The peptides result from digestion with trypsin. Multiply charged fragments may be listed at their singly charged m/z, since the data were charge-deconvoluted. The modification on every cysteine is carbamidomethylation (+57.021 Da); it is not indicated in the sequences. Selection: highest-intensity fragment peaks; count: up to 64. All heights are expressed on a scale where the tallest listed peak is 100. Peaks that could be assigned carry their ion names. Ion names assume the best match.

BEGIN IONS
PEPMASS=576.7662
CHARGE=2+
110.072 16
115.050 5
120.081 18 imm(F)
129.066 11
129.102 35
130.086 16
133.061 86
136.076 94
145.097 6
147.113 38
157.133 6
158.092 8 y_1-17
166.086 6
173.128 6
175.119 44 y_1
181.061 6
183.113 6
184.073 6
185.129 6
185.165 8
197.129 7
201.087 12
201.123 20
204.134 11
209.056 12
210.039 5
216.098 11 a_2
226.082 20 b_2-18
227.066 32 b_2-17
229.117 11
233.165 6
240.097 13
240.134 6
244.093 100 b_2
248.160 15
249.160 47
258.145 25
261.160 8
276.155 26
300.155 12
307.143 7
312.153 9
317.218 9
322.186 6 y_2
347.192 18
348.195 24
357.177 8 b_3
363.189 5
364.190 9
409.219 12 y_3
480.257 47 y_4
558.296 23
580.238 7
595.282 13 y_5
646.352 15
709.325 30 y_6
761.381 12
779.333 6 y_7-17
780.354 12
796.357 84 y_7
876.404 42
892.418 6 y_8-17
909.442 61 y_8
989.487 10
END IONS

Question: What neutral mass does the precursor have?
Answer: Applying (m/z − 1.00728) × 2 yields 1151.518 Da.

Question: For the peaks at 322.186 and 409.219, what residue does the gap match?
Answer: The residue matching the gap of 87.033 is serine (S), residue mass 87.032.

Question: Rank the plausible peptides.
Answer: DQLSNDASFR [0.99]

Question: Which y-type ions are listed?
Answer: y1, y2, y3, y4, y5, y6, y7 and y8.

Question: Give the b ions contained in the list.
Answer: b2 and b3.